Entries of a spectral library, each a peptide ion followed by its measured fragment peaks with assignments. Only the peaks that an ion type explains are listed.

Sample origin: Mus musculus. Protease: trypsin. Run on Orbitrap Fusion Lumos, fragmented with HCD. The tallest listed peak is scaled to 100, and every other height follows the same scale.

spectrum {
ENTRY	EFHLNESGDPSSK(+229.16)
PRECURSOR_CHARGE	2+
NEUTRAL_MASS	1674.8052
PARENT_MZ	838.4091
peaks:
1262.6420	9 y10
1244.6292	1 y10-H2O
1149.5579	17 y9
1132.5311	3 y9-NH3
1131.5477	1 y9-H2O
1035.5150	7 y8
1029.4271	3 b9
1017.5042	3 y8-H2O
1011.4158	1 b9-H2O
906.4727	12 y7
888.4624	1 y7-H2O
819.4409	6 y6
770.3467	2 b6
762.4196	4 y5
753.3169	4 b6-NH3
752.3361	1 b6-H2O
744.4089	1 y5-H2O
700.3544	2 y11 2+
647.3926	100 y4
641.3047	3 b5
629.3821	4 y4-H2O
624.2777	2 b5-NH3
623.2939	3 b5-H2O
550.3403	5 y3
527.2615	6 b4
509.2510	3 b4-H2O
499.2664	3 a4
494.2362	2 internal HLNE
463.3080	8 y2
414.1773	47 b3
398.2186	1 internal FHL
396.1668	26 b3-H2O
376.2758	9 y1
365.1935	2 internal HLN
285.1347	4 internal FH
251.1502	8 internal HL
249.1233	2 a2
230.1701	10 intact tag
228.1342	1 internal LN
223.1553	9 internal HL-CO
}
Probability correct: 99%